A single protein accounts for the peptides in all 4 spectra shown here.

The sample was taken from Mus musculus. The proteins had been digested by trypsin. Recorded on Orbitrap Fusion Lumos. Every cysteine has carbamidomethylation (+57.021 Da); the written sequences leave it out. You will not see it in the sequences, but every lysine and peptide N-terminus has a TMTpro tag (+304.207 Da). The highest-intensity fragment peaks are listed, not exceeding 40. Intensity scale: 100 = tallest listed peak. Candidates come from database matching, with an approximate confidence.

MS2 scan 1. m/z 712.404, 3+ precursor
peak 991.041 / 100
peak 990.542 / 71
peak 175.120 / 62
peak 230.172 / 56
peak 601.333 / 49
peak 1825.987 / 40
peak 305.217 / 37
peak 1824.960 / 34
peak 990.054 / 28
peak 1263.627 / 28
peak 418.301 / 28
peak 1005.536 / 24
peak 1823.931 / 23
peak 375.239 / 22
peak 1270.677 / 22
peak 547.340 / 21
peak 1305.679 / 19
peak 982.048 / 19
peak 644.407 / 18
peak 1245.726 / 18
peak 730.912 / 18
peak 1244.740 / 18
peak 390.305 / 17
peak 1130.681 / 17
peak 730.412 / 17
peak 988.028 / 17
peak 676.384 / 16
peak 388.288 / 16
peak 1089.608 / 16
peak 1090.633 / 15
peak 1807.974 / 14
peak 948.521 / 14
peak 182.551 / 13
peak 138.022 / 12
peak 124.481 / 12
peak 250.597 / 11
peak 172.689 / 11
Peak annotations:
175.120  y1
305.217  whole tag
375.239  y3
390.305  a1
418.301  b1
547.340  b2
601.333  y5
644.407  internal-GGPK
676.384  b3
730.412  y11²⁺
730.912  y11²⁺ isotope
1005.536  b7
1130.681  y7
1244.740  y9
Rank 1: LEESQGGPKPETVR, probability 0.99

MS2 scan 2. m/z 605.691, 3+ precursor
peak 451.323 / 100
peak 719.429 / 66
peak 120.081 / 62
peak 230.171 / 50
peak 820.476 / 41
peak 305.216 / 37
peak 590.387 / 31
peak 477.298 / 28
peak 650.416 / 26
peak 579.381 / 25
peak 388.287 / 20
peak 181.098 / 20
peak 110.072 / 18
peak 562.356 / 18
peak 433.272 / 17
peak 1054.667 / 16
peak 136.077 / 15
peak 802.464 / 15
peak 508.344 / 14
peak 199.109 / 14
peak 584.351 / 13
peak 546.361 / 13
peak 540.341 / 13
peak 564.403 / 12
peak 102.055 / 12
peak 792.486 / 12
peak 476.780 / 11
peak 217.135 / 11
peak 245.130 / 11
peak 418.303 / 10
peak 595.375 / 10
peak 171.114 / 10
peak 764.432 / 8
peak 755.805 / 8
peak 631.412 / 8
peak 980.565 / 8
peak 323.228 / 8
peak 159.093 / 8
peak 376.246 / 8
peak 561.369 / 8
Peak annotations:
102.055  imm. E
120.081  imm. F
171.114  internal-TP-CO
181.098  internal-TP-H2O
199.109  internal-TP
305.216  whole tag
376.246  b1
451.323  y1
477.298  b2
561.369  y2-H2O
562.356  y2-NH3
579.381  y2
590.387  b3
650.416  y3
719.429  b4
792.486  a5
802.464  b5-H2O
820.476  b5
Rank 1: ATLETPTFAQK, probability 0.99

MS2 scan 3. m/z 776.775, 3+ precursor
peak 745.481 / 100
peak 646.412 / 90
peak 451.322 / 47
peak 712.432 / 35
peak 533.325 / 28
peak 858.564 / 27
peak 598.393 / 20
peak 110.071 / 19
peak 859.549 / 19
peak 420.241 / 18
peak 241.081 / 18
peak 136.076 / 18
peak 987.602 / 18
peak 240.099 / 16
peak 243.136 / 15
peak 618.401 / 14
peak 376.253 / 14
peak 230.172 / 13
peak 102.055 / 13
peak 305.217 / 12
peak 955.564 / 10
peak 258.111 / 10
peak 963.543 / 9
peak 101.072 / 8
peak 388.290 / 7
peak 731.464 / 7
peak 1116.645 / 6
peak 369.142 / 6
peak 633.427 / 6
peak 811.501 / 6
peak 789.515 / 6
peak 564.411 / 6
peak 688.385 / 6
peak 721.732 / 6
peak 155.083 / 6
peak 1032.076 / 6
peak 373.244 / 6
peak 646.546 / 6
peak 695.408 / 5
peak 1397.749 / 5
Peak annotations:
101.072  imm. Q
102.055  imm. E
240.099  internal-EQ-H2O
243.136  internal-LE
258.111  internal-EQ
305.217  whole tag
420.241  b1
451.322  y1
533.325  b2
598.393  y2
646.412  b3
695.408  y3-NH3
712.432  y3
745.481  b4
811.501  y4
858.564  b5
955.564  y6
987.602  b6
1116.645  b7
Rank 1: DLLVLEEQEGSVNFK, probability 0.99

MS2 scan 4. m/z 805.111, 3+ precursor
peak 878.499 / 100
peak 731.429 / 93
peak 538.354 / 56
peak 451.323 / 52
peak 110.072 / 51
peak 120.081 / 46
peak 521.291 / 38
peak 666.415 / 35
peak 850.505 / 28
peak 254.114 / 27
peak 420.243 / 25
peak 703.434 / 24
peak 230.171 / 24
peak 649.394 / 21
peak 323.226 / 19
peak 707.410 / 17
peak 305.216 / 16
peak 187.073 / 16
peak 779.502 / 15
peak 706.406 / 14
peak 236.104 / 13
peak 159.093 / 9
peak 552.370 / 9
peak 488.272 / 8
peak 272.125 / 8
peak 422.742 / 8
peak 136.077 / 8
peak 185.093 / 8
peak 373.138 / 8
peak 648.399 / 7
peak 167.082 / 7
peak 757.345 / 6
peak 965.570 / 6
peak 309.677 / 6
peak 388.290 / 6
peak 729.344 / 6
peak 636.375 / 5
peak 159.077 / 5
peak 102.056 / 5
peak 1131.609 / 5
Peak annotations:
102.056  imm. E
120.081  imm. F
159.077  internal-GE-CO
167.082  internal-PS-H2O
185.093  internal-PS
187.073  internal-GE
254.114  internal-PSS-H2O
272.125  internal-PSS
305.216  whole tag
373.138  internal-GEGE
420.243  b1
451.323  y1
521.291  b2
538.354  y2
648.399  y3-H2O
649.394  y3-NH3
666.415  y3
703.434  a4
731.429  b4
779.502  y4
850.505  a5
878.499  b5
965.570  y6
1131.609  b8-H2O
Rank 1: DTPLFPSSLGEGEIQSK, probability 0.99

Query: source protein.
GTPase-activating Rap/Ran-GAP domain-like protein 3 (Garnl3, Q3V0G7).

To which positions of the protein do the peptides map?
DLLVLEEQEGSVNFK (213-227), ATLETPTFAQK (408-418), DTPLFPSSLGEGEIQSK (856-872), LEESQGGPKPETVR (962-975).

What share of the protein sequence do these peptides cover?
In residues: 57 of 1038, or 5%.